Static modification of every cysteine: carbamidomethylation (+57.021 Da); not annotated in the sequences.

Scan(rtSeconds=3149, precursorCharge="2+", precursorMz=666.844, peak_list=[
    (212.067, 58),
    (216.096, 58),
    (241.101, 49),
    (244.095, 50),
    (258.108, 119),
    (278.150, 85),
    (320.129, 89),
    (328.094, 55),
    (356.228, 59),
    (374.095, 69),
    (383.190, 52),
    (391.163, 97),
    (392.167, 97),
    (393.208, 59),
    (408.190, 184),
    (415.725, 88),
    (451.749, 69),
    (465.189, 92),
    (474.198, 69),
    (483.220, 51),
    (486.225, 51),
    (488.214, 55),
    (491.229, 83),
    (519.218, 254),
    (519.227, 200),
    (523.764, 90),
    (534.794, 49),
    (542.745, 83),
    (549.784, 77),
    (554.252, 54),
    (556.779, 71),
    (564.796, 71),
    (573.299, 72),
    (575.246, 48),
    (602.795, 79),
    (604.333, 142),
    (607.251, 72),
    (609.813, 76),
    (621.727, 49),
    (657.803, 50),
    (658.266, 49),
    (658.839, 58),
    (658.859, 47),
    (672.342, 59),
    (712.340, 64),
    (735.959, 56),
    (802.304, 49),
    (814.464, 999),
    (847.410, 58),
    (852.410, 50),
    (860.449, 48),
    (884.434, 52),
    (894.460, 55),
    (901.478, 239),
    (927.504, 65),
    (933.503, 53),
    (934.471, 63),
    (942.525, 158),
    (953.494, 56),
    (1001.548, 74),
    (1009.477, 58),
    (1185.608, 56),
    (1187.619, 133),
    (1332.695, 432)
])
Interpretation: FGDAQPLEQLSK
Probability: 99%
Other possibilities: none
Chemical formula: C59H93N15O20; Calculated mass: 1331.6721 Da; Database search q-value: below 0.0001; Measured neutral mass: 1331.673 Da
Peak identities:
y5 604.333
y7 814.464
y8 942.525
y10^2+ 564.796
y11 1185.608
b3 320.129
b4 391.163
b5 519.218
b7-17 712.340

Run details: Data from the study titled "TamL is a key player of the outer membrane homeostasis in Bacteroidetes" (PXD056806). Organism of origin: Flavobacterium johnsoniae. The sample: medium: CYE medium. Proteins were digested with trypsin. The instrument was timsTOF Pro.